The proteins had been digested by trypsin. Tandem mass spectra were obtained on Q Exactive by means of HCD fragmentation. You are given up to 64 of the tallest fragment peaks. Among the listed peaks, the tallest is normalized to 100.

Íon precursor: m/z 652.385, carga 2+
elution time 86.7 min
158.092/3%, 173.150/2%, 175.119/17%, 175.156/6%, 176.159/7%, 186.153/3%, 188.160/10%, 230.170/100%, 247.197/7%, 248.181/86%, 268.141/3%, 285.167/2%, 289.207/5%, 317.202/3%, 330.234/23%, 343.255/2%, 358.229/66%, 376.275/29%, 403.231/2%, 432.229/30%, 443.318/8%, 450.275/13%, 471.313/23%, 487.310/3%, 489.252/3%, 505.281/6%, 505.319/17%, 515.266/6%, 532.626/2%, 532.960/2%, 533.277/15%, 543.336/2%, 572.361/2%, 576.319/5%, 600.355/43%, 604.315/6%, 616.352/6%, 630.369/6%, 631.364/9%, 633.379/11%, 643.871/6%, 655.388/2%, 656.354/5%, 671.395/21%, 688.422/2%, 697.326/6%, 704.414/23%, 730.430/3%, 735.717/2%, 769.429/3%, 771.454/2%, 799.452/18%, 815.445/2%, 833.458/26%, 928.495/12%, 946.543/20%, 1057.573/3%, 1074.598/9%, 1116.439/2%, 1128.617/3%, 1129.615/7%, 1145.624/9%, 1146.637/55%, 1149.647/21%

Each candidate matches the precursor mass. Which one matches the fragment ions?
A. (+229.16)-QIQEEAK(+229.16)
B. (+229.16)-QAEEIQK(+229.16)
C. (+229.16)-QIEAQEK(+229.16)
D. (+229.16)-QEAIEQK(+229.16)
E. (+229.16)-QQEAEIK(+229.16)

C, which is (+229.16)-QIEAQEK(+229.16). Matched b and y ion counts: 6 for A, 4 for B, 12 for C, 6 for D and 4 for E.

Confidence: 99%
Peak annotations:
y1: 376.28
y2: 505.32
y3: 633.38
y4: 704.41
y5: 833.46
y6: 946.54
b1: 358.23
b2: 471.31
b3: 600.36
b4: 671.40
b5: 799.45
b6: 928.50
y2-H2O: 487.31
y3-NH3: 616.35
y5-H2O: 815.45
a1: 330.23
a2: 443.32
a3: 572.36
a5: 771.45
prec-NH3²⁺: 643.87
tag ion: 230.17